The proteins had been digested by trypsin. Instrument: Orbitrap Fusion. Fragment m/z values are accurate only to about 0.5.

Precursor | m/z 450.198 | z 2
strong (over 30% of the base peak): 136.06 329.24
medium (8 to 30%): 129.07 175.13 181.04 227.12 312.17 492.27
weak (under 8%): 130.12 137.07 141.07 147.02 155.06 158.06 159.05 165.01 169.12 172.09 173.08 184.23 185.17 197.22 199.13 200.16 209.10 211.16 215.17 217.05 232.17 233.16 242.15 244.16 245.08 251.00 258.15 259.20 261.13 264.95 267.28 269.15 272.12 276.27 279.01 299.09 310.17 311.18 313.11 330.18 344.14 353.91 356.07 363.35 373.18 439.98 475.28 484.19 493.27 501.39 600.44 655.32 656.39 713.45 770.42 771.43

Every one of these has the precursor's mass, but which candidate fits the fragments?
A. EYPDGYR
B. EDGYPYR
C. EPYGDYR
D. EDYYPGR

(D)

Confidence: 99%
Annotation: y1 at 175.13; y2 at 232.17; y3 at 329.24; y4 at 492.27; y5 at 655.32; y6 at 770.42; b2 at 245.08; y1-NH3 at 158.06; y2-NH3 at 215.17; y3-H2O at 311.18; y3-NH3 at 312.17; y4-NH3 at 475.28; b2-H2O at 227.12; a2 at 217.05; Y immonium at 136.06; y4 M+1 at 493.27; y5 M+1 at 656.39; y6 M+1 at 771.43